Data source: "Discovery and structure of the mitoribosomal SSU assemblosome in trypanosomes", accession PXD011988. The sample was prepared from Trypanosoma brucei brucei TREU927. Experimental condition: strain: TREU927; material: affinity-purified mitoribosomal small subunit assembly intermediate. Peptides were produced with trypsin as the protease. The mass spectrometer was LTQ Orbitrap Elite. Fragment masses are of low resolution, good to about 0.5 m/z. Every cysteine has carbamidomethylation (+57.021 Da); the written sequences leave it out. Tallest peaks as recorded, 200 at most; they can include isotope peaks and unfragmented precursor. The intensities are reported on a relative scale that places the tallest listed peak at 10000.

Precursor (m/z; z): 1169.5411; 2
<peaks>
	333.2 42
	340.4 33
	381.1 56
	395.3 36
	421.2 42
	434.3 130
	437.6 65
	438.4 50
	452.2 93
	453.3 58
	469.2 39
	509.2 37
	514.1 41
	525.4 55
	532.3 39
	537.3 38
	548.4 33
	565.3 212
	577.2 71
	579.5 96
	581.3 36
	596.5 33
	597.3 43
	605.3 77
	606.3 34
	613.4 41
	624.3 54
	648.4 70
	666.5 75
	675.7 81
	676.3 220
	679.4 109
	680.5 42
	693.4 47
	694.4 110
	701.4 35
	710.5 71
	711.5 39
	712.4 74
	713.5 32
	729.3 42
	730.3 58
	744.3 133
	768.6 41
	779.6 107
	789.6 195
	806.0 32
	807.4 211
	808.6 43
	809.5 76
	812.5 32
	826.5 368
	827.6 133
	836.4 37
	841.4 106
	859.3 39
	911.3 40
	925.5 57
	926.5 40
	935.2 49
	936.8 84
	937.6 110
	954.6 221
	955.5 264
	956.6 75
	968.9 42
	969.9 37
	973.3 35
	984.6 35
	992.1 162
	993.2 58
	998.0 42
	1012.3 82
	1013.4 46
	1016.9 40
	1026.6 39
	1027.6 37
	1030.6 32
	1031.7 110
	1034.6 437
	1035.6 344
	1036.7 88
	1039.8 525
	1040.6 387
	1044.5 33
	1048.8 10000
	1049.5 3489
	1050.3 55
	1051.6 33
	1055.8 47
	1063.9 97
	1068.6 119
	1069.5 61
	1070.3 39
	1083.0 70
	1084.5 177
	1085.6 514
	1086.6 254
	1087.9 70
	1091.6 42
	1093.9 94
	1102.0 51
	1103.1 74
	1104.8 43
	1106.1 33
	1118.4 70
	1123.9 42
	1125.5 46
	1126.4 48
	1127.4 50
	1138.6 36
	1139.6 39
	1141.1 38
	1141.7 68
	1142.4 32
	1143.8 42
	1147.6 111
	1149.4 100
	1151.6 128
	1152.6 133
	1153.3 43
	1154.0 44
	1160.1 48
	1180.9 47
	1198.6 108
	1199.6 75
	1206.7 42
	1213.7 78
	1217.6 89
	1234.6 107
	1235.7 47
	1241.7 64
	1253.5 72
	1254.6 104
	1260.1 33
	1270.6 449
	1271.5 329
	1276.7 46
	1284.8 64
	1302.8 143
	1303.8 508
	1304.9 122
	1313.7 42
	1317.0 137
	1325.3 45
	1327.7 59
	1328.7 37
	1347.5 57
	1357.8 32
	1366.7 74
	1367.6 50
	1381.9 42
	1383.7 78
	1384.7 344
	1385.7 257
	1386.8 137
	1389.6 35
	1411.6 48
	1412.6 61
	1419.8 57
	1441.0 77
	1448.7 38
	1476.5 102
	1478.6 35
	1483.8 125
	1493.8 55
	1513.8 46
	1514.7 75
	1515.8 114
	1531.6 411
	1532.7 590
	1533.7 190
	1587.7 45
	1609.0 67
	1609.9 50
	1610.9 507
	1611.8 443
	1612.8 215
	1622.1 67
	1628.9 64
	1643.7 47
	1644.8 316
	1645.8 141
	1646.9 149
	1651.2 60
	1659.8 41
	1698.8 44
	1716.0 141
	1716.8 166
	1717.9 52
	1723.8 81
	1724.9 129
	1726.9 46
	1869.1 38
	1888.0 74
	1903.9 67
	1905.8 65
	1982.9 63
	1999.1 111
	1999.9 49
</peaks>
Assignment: ELPPWAIFNGEEEFNMTTGR
Certainty: firm, 99%
Alternative assignments: none
Modified residues: none | Theoretical neutral mass: 2337.0736 Da | Matched intensity: 42% | Bonds covered: 8 of 19 | Stretches of unproven order: E1-L2, P3-A6, G10-E12, F14-N15, M16-R20
Ion assignments: 1048.8 = y(18)^2; 1270.6 = y(11); 1531.6 = y(13); 826.5 = y(7); 1384.7 = y(12); 1271.5 = y(11)+i; 1644.8 = y(14); 955.5 = y(8); 1385.7 = y(12)+i; 954.6 = b(8); 676.3 = b(6)-H2O; 565.3 = y(5); 807.4 = b(7); 1645.8 = y(14)+i; 827.6 = y(7)+i; 956.6 = y(8)+i; 808.6 = b(7)+i